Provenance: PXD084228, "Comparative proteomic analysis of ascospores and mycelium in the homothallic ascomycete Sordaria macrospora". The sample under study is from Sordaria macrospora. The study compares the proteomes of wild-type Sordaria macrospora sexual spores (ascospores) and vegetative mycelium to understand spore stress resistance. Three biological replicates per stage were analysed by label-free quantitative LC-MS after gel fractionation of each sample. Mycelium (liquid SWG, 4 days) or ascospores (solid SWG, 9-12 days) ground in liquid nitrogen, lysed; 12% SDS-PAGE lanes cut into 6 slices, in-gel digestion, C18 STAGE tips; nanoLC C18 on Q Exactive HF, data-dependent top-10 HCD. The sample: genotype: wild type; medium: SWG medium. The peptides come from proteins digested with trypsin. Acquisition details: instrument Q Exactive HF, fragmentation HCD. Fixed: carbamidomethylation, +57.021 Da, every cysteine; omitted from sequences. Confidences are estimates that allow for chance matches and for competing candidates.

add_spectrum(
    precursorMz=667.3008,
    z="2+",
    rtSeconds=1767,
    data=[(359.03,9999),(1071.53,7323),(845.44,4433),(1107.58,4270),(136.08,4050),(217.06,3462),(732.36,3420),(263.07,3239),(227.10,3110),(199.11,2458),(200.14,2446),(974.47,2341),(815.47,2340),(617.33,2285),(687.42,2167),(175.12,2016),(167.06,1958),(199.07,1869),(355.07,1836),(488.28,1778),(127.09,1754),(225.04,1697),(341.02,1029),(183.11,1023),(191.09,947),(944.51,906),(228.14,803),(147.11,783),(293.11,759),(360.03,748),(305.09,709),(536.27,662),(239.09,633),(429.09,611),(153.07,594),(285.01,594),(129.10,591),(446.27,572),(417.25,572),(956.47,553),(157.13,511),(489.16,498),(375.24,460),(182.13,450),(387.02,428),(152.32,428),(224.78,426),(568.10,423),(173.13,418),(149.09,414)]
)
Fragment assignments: y9+ = 1071.53, y7+ = 845.44, y6+ = 732.36, b2+ = 263.07, y8+ = 974.47, y5+ = 617.33, y1+ = 175.12, b2-CH4SO+ = 199.07, y4+ = 488.28, y9++ = 536.27, y3+ = 417.25, y8-H2O+ = 956.47, b4+ = 489.16
Candidates, best first:
#1 M[Oxidation]DPELDEAIER: 0.99
PTMs: oxidation on M1
Matched intensity: 35%
Backbone bonds with an ion: 8 of 10
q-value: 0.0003
Likely interfering peptide: QVYEQGALASIR, charge 2, m/z 667.86; its peaks: b2+ = 228.14, y3+ = 375.24, y4+ = 446.27, y7+ = 687.42, y8+ = 815.47, y9+ = 944.51, y10+ = 1107.58